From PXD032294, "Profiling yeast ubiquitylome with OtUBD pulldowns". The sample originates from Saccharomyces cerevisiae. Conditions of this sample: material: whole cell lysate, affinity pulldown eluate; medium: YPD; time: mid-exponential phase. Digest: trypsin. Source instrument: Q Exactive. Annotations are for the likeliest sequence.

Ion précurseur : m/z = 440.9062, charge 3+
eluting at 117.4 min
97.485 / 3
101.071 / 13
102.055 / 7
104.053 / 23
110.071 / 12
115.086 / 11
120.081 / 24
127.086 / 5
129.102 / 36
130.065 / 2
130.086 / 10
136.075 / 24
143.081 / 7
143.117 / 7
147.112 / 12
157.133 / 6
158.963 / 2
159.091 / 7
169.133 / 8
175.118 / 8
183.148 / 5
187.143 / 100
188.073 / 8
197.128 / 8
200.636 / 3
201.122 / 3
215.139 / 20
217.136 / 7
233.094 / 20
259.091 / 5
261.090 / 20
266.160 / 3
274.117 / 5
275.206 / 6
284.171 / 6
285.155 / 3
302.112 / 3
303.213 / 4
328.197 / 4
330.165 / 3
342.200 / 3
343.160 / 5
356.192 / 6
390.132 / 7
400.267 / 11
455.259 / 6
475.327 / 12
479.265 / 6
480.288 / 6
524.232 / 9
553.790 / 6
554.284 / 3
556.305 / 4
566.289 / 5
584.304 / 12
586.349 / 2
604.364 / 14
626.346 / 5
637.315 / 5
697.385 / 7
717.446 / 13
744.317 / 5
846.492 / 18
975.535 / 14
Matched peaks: y1 +K 147.112, y2 +K 275.206, y4 +SL 475.327, y5 +E 604.364, y6 +I 717.446, y7 +E 846.492, y8 +E 975.535, y9 2+ +M 553.790, b2 +TL 215.139, y1-H2O 129.102, y1-NH3 130.086, y5-H2O 586.349, y8-H2O 2+ 479.265, b2-H2O 197.128, a2 187.143, int SL 201.122, int ME-CO 233.094, int EE 259.091, int ME 261.090, int IES 330.165, int MEE 390.132, imm E 102.055, imm M 104.053
Interpretation: TLMEEIESLKK (confidence 0.99)
Modifications: none
Theoretical neutral mass: 1319.7007 Da
Share of listed intensity explained: 57%
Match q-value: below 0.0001
Taxon: Saccharomyces cerevisiae